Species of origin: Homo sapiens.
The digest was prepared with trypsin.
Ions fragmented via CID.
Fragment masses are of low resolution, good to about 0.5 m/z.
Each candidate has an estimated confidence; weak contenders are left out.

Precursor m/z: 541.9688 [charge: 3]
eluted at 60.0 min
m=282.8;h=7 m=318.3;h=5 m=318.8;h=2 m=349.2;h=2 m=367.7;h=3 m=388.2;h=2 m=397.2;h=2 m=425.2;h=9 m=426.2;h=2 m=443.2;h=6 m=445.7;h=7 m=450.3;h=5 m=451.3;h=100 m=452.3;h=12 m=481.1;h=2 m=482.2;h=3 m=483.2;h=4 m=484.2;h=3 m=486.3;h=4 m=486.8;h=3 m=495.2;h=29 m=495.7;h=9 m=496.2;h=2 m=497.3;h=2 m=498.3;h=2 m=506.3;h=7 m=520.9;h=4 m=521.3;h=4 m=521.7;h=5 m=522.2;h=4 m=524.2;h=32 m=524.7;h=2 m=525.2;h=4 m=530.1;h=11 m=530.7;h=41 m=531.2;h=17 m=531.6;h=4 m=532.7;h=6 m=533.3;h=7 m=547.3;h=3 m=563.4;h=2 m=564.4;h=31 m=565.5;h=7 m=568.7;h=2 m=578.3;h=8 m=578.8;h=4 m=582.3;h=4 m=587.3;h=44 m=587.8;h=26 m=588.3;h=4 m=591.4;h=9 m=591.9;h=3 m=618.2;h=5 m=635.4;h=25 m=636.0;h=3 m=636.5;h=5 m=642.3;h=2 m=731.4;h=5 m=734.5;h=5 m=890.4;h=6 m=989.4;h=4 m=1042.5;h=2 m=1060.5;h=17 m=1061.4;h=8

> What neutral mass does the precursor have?
1622.885 Da [(m/z − 1.00728) × 3].

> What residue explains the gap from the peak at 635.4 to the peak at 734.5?
It works out to 99.1, which fits valine (V) (residue mass 99.1).

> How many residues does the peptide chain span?
12 amino acid residues.

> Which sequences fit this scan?
EEAISNM[Oxidation]VVALK[TMTpro] - near certain, 99%

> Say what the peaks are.
y1 at 451.3; b11++ at 587.3; b10++ at 530.7; y2 at 564.4; b9++ at 495.2; y3 at 635.4; b10 at 1060.5; y1 isotope at 452.3; b4-H2O at 425.2; y8++ at 591.4; b11-H2O++ at 578.3; b10 isotope at 1061.4; y2 isotope at 565.5; b8++ at 445.7; b4 at 443.2; b8 at 890.4; y4 at 734.5; y3++ at 318.3; b9 at 989.4; y4++ at 367.7; b10-H2O at 1042.5; b4-H2O isotope at 426.2

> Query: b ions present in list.
b4, b8, b9, b10 and b11.

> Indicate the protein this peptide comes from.
Acetyl-CoA carboxylase 1 (ACACA, Q13085), residues 568 to 579; the same sequence is also encoded elsewhere (other genes: 1).

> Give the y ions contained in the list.
y1, y2, y3, y4 and y8.

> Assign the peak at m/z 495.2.
The annotation at m/z 495.2 is b9++, which stands for the first 9 residues (EEAISNMVV), charge 2+.